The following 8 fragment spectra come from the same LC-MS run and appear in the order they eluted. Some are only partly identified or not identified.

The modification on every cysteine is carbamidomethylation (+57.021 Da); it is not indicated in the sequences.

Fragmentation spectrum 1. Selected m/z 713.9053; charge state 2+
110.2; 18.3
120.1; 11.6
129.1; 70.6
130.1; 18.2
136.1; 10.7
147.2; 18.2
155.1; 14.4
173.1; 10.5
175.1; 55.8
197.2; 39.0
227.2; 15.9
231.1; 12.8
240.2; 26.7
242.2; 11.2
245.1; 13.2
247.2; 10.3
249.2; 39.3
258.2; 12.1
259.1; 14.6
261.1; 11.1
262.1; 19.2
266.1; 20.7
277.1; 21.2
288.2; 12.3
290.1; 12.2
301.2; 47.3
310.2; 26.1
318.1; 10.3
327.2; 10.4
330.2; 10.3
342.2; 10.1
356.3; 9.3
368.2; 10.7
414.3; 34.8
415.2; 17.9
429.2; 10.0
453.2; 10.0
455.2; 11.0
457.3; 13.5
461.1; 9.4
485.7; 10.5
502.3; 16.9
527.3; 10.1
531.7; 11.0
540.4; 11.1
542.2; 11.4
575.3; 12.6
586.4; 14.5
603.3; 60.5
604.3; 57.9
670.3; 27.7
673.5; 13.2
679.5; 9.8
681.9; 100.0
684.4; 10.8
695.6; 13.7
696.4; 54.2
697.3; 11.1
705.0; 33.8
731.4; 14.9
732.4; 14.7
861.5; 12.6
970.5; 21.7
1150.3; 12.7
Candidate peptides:
1. (+26.02)-IGIM(+15.99)PGHIHKPGK: 75%
Neutral mass: 1425.796 Da
Fragment matches:
  110.2 imm. H
  129.1 y1-18
  147.2 y1
  197.2 b2
  301.2 y3
  310.2 b3
  429.2 y4
  457.3 b4
  679.5 y6
  705.0 precursor-18^2
  861.5 b8
  970.5 y9

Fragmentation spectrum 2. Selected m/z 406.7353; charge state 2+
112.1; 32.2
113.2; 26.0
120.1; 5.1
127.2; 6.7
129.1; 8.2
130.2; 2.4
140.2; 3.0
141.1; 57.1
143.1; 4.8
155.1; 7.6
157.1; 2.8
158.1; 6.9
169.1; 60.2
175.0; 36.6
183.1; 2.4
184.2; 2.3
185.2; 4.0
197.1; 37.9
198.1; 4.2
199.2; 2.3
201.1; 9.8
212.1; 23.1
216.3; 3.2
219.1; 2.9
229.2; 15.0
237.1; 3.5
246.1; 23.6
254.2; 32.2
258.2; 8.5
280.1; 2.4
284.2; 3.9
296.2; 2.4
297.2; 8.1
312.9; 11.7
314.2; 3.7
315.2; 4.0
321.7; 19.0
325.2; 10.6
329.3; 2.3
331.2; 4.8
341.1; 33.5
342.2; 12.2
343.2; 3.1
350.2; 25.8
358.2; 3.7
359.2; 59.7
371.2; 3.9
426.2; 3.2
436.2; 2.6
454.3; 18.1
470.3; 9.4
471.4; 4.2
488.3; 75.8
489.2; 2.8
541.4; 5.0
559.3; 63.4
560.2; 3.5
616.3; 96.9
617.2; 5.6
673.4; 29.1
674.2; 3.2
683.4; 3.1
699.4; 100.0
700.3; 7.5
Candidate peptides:
1. (+26.02)-LGGAEIAR: 75%
Neutral mass: 811.456 Da
Fragment matches:
  112.1 a1
  140.2 b1
  157.1 y1-18
  158.1 y1-17
  169.1 a2
  175.0 y1
  197.1 b2
  229.2 y2-17
  246.1 y2
  254.2 b3
  280.1 y5^2
  297.2 a4
  325.2 b4
  359.2 y3
  426.2 a5
  436.2 b5-18
  454.3 b5
  470.3 y4-18
  488.3 y4
  489.2 y4 13C
  559.3 y5
  560.2 y5 13C
  616.3 y6
  617.2 y6 13C
  673.4 y7
  674.2 y7 13C

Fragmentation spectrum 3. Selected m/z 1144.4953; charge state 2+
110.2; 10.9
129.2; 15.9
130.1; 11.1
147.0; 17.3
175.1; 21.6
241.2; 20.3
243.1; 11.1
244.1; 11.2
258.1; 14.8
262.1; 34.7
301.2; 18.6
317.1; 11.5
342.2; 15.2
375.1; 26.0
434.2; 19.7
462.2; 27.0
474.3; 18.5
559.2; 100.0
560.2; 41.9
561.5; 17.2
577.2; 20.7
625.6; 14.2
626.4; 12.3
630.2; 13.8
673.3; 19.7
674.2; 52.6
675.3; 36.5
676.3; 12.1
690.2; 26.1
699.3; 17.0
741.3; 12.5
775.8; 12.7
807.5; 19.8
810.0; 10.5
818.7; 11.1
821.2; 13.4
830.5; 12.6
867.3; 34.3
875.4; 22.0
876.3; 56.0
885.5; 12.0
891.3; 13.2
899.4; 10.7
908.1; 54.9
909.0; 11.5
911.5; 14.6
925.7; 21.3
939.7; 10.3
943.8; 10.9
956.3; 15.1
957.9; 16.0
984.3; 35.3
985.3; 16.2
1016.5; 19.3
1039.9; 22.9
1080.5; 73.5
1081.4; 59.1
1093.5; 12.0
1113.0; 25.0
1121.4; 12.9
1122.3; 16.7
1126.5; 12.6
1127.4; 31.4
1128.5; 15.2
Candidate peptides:
1. TREGN(+0.98)DFYHEM(+15.99)TDSNVIDK: 98%
PTMs: deamidation on N5 and oxidation on M11 | Neutral mass: 2286.976 Da
Fragment matches:
  147.0 y1
  241.2 b2-17
  258.1 b2
  262.1 y2
  375.1 y3
  474.3 y4
  559.2 b5
  560.2 b5 13C
  674.2 b6
  699.3 b11^2
  821.2 b7
  891.3 y8
  908.1 b15^2
  956.3 a8
  984.3 b8
  985.3 b8 13C
  1121.4 b9

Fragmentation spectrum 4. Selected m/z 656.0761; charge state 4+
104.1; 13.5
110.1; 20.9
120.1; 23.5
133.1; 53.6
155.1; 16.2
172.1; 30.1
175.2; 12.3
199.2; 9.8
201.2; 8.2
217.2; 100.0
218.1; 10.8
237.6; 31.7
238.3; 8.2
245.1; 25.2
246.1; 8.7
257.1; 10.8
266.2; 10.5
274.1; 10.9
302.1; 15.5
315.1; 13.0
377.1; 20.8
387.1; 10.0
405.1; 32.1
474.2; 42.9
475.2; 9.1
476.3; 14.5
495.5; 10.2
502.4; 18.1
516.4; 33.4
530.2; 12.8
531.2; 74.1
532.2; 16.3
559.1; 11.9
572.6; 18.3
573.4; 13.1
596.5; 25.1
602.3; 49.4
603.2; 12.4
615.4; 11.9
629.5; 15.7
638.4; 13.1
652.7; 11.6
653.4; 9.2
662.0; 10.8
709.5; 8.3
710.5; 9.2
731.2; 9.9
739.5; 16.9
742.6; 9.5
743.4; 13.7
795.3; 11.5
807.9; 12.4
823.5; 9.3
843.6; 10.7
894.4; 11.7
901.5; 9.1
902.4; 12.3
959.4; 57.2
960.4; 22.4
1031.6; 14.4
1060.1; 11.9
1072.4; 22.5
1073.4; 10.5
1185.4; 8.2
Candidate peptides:
1. MLCPGFIDQHVHLIGGGGEAGPTTR via the M+1 peak: 99%
PTMs: only the fixed ones | Neutral mass: 2620.275 Da (M+1 peak)
Fragment matches:
  104.1 imm. M
  110.1 imm. H
  120.1 imm. F
  217.2 a2
  237.6 y4^2
  245.1 b2
  266.2 y5^2
  377.1 y3
  387.1 b3-18
  405.1 b3
  474.2 y4
  475.2 y4 13C
  531.2 y5
  532.2 y5 13C
  559.1 b5
  602.3 y6
  603.2 y6 13C
  662.0 y14^2
  709.5 b12-18^2
  731.2 y7
  901.5 y18^2
  902.4 y10
  959.4 y11
  960.4 y11 13C
  1031.6 y20^2
  1060.1 y21^2
  1072.4 y12
  1073.4 y12 13C

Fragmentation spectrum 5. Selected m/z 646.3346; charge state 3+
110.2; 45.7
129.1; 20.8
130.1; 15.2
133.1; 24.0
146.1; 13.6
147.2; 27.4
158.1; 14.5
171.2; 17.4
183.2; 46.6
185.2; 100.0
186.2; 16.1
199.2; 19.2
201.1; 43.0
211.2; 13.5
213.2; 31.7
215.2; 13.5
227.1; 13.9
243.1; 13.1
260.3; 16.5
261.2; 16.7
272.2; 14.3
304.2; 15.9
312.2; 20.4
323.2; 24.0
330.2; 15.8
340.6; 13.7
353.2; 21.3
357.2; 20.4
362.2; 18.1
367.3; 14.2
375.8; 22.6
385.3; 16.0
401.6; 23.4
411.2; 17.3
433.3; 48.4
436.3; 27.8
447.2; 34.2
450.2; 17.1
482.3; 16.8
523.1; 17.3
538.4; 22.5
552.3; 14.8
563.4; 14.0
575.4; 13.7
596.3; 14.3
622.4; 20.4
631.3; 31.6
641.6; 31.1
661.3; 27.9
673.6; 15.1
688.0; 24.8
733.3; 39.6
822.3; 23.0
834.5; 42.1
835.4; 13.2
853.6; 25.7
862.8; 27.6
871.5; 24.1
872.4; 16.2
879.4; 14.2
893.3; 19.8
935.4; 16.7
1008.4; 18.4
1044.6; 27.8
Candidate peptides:
1. NAHICHCPITGLIW(+3.99)IK: 90%
PTMs: oxidation to kynurenine on W14 | Neutral mass: 1935.982 Da
Fragment matches:
  110.2 imm. H
  129.1 y1-18
  147.2 y1
  158.1 a2
  260.3 y2
  323.2 b3
  367.3 b6^2 or y6^2
  433.3 y3-17
  436.3 b4
  447.2 b7^2
  450.2 y3
  523.1 y9^2
  552.3 b9^2
  563.4 y4
  596.3 b5
  622.4 b11-18^2
  631.3 b11^2
  688.0 b12^2
  733.3 b6
  834.5 y7
  835.4 y7 13C
  893.3 b7
  1044.6 y9

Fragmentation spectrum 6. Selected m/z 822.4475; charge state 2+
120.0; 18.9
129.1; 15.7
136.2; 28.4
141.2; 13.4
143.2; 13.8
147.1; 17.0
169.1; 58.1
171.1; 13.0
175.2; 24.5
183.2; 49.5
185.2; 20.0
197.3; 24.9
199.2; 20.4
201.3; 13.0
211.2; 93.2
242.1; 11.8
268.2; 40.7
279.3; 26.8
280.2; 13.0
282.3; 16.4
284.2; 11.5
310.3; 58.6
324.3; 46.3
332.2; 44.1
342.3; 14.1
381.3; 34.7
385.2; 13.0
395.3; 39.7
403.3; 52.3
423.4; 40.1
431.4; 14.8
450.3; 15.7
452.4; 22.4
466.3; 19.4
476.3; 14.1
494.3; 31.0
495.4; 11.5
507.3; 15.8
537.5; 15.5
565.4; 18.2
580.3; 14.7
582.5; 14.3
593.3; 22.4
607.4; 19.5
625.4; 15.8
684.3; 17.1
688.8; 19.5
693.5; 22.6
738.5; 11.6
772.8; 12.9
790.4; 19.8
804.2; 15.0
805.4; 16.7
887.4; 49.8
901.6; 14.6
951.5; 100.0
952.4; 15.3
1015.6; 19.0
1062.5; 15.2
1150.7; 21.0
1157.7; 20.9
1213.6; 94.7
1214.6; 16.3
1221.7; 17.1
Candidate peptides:
1. LPLVAAQPGIW(+3.99)M(+15.99)AEK: 80%
Neutral mass: 1642.880 Da
Fragment matches:
  129.1 y1-18
  147.1 y1
  183.2 a2
  211.2 b2
  324.3 b3
  395.3 a4
  423.4 b4
  466.3 a5
  494.3 y4
  495.4 y4 13C
  537.5 a6
  565.4 b6
  684.3 y5
  693.5 b7
  951.5 y8
  952.4 y8 13C
  1150.7 b11 or y10
  1221.7 y11

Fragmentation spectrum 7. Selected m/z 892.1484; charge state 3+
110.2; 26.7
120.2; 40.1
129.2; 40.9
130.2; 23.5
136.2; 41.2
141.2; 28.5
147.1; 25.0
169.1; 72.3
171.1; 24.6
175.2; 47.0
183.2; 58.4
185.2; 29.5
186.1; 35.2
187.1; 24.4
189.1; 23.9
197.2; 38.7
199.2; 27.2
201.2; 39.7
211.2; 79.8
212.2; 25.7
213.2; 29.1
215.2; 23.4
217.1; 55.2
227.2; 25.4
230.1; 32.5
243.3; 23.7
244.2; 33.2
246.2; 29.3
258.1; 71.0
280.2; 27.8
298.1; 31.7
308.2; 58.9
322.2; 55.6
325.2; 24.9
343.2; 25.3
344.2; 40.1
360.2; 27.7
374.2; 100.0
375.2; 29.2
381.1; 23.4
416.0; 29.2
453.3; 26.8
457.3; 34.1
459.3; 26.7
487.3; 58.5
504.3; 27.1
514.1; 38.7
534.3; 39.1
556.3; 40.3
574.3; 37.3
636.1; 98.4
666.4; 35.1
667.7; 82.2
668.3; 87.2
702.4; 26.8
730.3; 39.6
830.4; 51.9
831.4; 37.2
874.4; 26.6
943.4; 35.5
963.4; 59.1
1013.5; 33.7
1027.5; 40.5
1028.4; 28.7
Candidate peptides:
1. (+26.02)-LAYLSQQLTQPAPPLPVTPVPDM(+15.99)R: 90%
PTMs: an acetaldehyde adduct on the N-terminus and oxidation on M23 | Neutral mass: 2673.423 Da
Fragment matches:
  136.2 imm. Y
  175.2 y1
  183.2 a2
  211.2 b2
  322.2 y2
  374.2 b3
  375.2 b3 13C
  459.3 a4
  487.3 b4
  534.3 y4
  556.3 b5-18
  574.3 b5
  668.3 y12^2
  702.4 b6
  730.3 y6
  830.4 b7
  831.4 y7
  943.4 b8
  1027.5 y9
  1028.4 y9 13C

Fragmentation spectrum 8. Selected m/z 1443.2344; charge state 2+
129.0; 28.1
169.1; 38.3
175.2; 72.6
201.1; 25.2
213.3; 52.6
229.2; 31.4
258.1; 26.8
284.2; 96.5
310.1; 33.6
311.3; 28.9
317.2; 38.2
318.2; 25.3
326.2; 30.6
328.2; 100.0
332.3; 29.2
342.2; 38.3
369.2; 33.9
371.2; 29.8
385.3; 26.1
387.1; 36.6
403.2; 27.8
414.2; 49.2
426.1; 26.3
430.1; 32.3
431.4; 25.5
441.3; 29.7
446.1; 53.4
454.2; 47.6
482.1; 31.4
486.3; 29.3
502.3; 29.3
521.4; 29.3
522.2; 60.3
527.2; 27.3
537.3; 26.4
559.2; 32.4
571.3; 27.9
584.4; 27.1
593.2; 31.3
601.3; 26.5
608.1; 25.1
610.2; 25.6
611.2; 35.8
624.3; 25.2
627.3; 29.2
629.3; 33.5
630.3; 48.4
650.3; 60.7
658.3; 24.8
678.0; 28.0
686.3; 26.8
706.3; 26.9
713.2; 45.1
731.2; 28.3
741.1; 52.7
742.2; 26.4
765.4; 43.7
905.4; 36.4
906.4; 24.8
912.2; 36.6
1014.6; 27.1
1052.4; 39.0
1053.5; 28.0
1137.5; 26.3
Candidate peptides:
1. VNNIGEIAAAGADMFVAGSAIFDKPDYK via the M+1 peak: 90%
PTMs: none | Neutral mass: 2884.454 Da (M+1 peak)
Fragment matches:
  129.0 y1-18
  310.1 y2
  328.2 b3
  441.3 b4
  522.2 y4
  610.2 b6-17
  627.3 b6
  650.3 y5
  765.4 y6

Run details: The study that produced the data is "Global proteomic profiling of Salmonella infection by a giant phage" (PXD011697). The material is from Salmonella phage SPN3US. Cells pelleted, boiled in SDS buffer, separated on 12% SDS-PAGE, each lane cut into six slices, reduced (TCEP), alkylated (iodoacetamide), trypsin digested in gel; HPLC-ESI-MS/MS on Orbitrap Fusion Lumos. Sample details: material: cells; medium: M9CA medium with glucose. Protease for the digest: trypsin. Instrument | Orbitrap Fusion Lumos. Fragment m/z values are accurate only to about 0.5.